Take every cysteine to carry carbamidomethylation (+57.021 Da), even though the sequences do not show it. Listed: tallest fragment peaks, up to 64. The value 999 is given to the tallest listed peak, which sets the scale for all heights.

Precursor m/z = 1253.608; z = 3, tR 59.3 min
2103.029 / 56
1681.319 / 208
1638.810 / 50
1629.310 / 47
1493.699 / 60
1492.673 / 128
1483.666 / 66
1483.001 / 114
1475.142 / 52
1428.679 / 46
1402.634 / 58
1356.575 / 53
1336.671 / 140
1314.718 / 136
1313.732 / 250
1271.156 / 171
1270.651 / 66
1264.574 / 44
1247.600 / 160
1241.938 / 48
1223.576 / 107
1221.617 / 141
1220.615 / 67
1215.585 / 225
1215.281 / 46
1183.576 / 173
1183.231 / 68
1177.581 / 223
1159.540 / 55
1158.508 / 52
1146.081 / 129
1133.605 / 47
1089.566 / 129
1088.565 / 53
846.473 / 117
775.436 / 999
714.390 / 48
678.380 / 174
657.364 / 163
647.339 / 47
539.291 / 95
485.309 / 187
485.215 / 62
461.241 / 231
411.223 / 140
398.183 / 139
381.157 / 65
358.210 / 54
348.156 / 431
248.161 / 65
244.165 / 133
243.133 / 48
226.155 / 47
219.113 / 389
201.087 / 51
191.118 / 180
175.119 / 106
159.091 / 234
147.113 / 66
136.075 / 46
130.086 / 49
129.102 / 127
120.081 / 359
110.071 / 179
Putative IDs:
1) NPWSMDENLMHISYEAGILEN(deam)PKNQAPPGLYTK - 80%
Fragment assignments: {"775.436": "y7", "1313.732": "y12", "159.091": "immonium W", "1215.585": "y32+++", "1681.319": "y30++", "110.071": "immonium H", "678.380": "y6", "1183.576": "y31+++ 13C", "1271.156": "y23++", "657.364": "y12++", "1247.600": "p-H2O+++", "411.223": "y3", "1336.671": "y24++", "398.183": "b3", "1146.081": "y21++", "1492.673": "b26++", "129.102": "y1-H2O", "846.473": "y8", "539.291": "internal-PKNQA", "1183.231": "y31+++", "147.113": "y1", "1483.666": "b26-H2O++", "248.161": "y2", "381.157": "b3-NH3", "485.215": "b4", "1088.565": "y10", "201.087": "internal-EA", "130.086": "y1-NH3", "243.133": "internal-LE", "226.155": "internal-PK", "136.075": "immonium Y"}

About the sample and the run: The analysed material came from Homo sapiens. Enzyme used for proteolysis: trypsin. The peptide ions were fragmented by HCD.